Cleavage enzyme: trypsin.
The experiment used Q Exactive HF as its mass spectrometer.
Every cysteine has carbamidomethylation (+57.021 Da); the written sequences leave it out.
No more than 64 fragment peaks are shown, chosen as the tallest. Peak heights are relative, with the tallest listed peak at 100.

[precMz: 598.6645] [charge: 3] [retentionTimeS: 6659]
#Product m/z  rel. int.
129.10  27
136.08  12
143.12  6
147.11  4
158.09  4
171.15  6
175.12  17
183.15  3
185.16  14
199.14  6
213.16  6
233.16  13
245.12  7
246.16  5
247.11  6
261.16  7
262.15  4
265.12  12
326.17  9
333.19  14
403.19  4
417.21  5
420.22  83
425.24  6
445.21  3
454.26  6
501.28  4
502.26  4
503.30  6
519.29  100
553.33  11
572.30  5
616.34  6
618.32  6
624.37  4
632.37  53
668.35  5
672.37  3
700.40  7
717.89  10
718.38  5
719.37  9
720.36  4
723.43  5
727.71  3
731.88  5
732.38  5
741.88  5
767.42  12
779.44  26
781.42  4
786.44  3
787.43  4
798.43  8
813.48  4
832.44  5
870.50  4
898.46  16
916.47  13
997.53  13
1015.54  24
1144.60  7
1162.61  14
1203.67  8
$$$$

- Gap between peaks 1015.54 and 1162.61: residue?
  They sit 147.07 apart, and that matches phenylalanine (F) (residue mass 147.07).

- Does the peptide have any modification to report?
  No modification to report.

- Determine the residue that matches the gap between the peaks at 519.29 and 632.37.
  It works out to 113.08, which fits leucine or isoleucine (L/I) (residue mass 113.08).

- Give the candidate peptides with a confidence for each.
  EYGLKPLDVFLVSASR, probability 0.99

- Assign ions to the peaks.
  175.12 is y1; 262.15 is y2; 333.19 is y3; 420.22 is y4; 519.29 is y5; 632.37 is y6; 779.44 is y7; 1203.67 is y11; 916.47 is b8; 1015.54 is b9; 1162.61 is b10; 158.09 is y1-NH3; 245.12 is y2-NH3; 403.19 is y4-NH3; 501.28 is y5-H2O; 502.26 is y5-NH3; 445.21 is b4-H2O; 898.46 is b8-H2O; 997.53 is b9-H2O; 1144.60 is b10-H2O; 265.12 is a2; 185.16 is int(LV-CO); 213.16 is int(LV); 233.16 is int(FL-CO); 261.16 is int(FL); 326.17 is int(PLD); 425.24 is int(PLDV); 454.26 is int(KPLD); 572.30 is int(PLDVF); 136.08 is Imm-Y

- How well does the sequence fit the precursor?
  m/z calculated: 598.6647. Resulting error: -0.4 ppm.

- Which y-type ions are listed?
  y1, y2, y3, y4, y5, y6, y7 and y11.

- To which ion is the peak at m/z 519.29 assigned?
  That's y5 at m/z 519.29, in other words the last 5 residues (VSASR), charge 1+.